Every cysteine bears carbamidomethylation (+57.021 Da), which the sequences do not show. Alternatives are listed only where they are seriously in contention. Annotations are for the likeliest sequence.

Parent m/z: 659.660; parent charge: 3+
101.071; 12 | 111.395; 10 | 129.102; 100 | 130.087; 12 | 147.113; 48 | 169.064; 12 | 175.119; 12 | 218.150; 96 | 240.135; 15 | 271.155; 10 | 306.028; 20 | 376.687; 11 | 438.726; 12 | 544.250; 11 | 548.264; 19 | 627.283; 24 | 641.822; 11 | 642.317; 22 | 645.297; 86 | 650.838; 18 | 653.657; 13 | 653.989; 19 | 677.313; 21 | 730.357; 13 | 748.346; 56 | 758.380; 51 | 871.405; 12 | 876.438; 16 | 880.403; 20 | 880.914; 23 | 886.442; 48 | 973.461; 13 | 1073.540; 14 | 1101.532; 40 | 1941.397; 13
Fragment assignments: y1 at 147.113; y2 at 218.150; y6 at 548.264; y7 at 677.313; y8 at 748.346; y9 at 876.438; y9^2+ at 438.726; b2 at 271.155; b5 at 544.250; b6 at 645.297; b7 at 758.380; b8 at 886.442; b9 at 973.461; b10 at 1101.532; b12^2+ at 650.838; y1-H2O at 129.102; y1-NH3 at 130.087; b6-H2O at 627.283; b12-NH3^2+ at 642.317; b17-H2O^2+ at 871.405; a10 at 1073.540; precursor-H2O^3+ at 653.657; precursor-NH3^3+ at 653.989; Q immonium at 101.071
First choice: NRDASTLQSQKAEGTGDAK
Estimated confidence: 99%
Lower-ranked matches: n/a
Mods: none
Elemental formula: C78H133N27O33
Monoisotopic mass: 1975.9559 Da
Backbone bonds with an ion: 12 of 18
Organism: Homo sapiens

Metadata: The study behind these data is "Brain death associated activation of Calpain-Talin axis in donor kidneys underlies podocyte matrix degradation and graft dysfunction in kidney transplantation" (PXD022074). Species: Homo sapiens. Sample details: run type: fraction series; material: kidney cortex biopsy, pooled; fraction: gel slice 22. Protease for the digest: trypsin. Recorded on Q Exactive HF.